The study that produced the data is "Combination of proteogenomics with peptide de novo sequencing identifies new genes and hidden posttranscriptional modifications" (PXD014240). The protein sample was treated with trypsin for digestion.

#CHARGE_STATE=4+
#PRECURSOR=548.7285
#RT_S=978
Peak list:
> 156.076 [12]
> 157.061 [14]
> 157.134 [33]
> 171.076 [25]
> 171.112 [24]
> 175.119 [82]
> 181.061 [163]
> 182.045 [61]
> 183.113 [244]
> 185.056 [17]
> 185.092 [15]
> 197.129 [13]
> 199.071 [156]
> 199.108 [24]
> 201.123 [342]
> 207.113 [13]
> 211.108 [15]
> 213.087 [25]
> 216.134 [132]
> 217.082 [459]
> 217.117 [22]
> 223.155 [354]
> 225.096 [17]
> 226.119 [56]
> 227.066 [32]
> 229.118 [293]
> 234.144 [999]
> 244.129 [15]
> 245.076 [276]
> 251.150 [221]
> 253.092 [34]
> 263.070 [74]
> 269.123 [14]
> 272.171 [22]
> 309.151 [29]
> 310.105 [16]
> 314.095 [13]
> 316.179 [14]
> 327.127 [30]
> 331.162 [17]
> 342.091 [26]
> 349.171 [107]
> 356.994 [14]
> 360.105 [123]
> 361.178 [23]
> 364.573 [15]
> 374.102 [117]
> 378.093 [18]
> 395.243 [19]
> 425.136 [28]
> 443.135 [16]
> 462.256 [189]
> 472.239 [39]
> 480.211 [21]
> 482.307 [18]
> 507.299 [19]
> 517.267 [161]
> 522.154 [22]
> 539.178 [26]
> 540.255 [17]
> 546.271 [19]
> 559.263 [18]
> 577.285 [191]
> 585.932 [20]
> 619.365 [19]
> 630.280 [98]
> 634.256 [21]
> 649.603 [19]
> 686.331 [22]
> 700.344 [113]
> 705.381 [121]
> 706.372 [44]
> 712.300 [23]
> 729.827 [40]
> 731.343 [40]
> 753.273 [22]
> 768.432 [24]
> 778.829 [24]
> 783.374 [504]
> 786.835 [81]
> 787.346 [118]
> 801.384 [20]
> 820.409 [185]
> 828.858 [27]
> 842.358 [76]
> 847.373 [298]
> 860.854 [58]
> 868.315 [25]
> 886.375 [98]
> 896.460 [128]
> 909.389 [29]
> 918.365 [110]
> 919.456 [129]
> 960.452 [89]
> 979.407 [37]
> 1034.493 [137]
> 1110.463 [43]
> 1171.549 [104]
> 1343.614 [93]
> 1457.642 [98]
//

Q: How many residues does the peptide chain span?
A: Its length is 19 residues.

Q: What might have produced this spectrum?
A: IDEDM(+15.99)DNGDHDVDKDLDSK - 0.99

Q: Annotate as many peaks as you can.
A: 234.144 -> y2; 201.123 -> a2; 229.118 -> b2; 577.285 -> y5; 462.256 -> y4; 820.409 -> y7; 1034.493 -> y9; 216.134 -> y2-18; 919.456 -> y8; 360.105 -> int(DED); 705.381 -> y6; 349.171 -> y3; 1171.549 -> y10; 1457.642 -> y13; 1343.614 -> y12; 786.835 -> y14^2+; 472.239 -> int(DKDL); 342.091 -> int(DED-18); 217.117 -> y2-17; 559.263 -> y5-18; 378.093 -> int(DM(+15.99)D); 331.162 -> y3-18; 211.108 -> b2-18

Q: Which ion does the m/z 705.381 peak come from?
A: The annotation at m/z 705.381 is y6, which stands for the last 6 residues (KDLDSK), charge 1+.